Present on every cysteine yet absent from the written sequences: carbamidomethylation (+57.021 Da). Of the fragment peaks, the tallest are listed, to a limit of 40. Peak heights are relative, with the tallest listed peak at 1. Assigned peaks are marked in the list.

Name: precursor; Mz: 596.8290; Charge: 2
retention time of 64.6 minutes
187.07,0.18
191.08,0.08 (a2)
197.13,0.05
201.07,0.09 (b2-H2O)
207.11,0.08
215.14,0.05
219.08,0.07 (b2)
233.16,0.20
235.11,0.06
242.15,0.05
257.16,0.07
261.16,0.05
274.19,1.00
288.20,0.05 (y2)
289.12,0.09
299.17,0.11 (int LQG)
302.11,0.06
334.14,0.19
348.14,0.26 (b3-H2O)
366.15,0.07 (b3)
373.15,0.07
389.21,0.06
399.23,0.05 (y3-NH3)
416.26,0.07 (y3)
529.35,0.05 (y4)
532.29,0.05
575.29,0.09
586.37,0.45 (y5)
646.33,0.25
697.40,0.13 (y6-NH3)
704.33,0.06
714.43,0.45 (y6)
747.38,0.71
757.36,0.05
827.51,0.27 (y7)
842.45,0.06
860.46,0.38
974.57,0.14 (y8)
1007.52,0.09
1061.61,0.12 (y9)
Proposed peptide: MSFLQGIQLR (prob. 0.99)
Formula: C53H89N15O14S; Monoisotopic mass: 1191.6434 Da; Error: +0.0 ppm; Share of listed intensity explained: 38%; Bonds covered: 8 of 9; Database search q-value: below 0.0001; Protein: Leucine-rich repeat protein (LMXM_36_6900, E9AUC6); Position in protein: 259-268; Organism: Leishmania mexicana; Neutral mass: 1191.643 Da
Another precursor seems to contribute: DAFLTAWDVR (2+, m/z 597.30): 187.07 = b2 | 274.19 = y2 | 334.14 = b3 | 389.21 = y3 | 575.29 = y4 | 646.33 = y5 | 747.38 = y6 | 860.46 = y7 | 1007.52 = y8

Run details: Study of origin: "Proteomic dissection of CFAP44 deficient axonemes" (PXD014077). Source species: Leishmania mexicana MHOM/GT/2001/U1103. Sample conditions: strain: MHOM/GT/2001/U1103 Cas9 T7; material: flagellar skeletons (axonemes) of promastigotes; genotype: parental (Cas9 T7); extract: detergent- and salt-insoluble flagellar skeleton fraction. The sample was digested using trypsin. Measured on Q Exactive (HCD).